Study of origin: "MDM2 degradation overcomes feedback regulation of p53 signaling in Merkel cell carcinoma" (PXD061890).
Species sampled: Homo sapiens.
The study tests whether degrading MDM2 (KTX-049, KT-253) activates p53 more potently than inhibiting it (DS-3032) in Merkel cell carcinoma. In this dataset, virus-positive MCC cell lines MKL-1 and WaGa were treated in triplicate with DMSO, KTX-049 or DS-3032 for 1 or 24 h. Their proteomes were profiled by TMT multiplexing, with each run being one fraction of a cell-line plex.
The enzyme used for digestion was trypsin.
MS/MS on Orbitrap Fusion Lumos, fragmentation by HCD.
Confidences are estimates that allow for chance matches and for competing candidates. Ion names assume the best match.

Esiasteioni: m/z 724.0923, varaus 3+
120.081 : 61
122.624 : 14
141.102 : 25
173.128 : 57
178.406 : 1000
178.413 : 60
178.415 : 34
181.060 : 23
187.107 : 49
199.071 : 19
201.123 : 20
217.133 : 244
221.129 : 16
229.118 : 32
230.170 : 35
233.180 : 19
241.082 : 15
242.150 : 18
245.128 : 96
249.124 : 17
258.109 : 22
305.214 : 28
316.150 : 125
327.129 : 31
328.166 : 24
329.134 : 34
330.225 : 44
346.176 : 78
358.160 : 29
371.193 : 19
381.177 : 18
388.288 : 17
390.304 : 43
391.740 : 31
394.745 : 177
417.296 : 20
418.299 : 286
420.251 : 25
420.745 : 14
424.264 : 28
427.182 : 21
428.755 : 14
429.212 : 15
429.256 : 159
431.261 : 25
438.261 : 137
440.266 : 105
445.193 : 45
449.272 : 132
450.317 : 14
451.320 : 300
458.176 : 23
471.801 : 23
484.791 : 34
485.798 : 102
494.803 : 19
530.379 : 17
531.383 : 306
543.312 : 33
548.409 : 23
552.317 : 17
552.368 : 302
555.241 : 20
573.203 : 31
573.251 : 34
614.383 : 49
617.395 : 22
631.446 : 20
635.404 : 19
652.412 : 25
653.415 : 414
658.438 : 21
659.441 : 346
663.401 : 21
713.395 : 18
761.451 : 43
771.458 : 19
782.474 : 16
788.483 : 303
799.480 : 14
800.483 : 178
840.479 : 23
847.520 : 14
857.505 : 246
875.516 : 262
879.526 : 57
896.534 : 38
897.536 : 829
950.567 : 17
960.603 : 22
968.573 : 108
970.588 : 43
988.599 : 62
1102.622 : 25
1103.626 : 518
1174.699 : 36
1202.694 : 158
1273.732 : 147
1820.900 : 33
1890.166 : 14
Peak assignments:
451.320 → y1+ +K[TMTpro]
552.368 → y2+ +T
653.415 → y3+ +T
800.483 → y4+ +F
897.536 → y5+ +P
449.272 → y5++
968.573 → y6+ +A
484.791 → y6++
418.299 → b1+ +[TMTpro]-I
531.383 → b2+ +L
659.441 → b3+ +Q
788.483 → b4+ +E
875.516 → b5+ +S
988.599 → b6+ +I
1103.626 → b7+ +D
1202.694 → b8+ +V
1273.732 → b9+ +A
635.404 → y3-H2O+
782.474 → y4-H2O+
391.740 → y4-H2O++
879.526 → y5-H2O+
440.266 → y5-H2O++
950.567 → y6-H2O+
771.458 → b4-NH3+
857.505 → b5-H2O+
970.588 → b6-H2O+
390.304 → a1+
631.446 → a3+
847.520 → a5+
960.603 → a6+
1174.699 → a8+
173.128 → SI-CO internal
201.123 → SI internal
217.133 → PF-CO internal
221.129 → FT-CO internal
229.118 → ID internal
242.150 → LQ internal
245.128 → PF internal
249.124 → FT internal
258.109 → QE internal
316.150 → SID internal
328.166 → PFT-H2O internal
346.176 → PFT internal
371.193 → LQE internal
445.193 → ESID internal
120.081 → imm. F
305.214 → intact tag
Match: [TMTpro]-ILQESIDVAPFTTK[TMTpro]
Match confidence: 99%
Mods: a TMTpro tag on the N-terminus and a TMTpro tag on K14 | Formula: C87[13C]14H166N18[15N]4O29 | Matched intensity: 69% | Protein match: Probable JmjC domain-containing histone demethylation protein 2C (JMJD1C, Q15652) | Position in protein: 1025-1038 | Taxon: Homo sapiens | Observed mass: 2169.255 Da | Order not fixed by the main ion series: none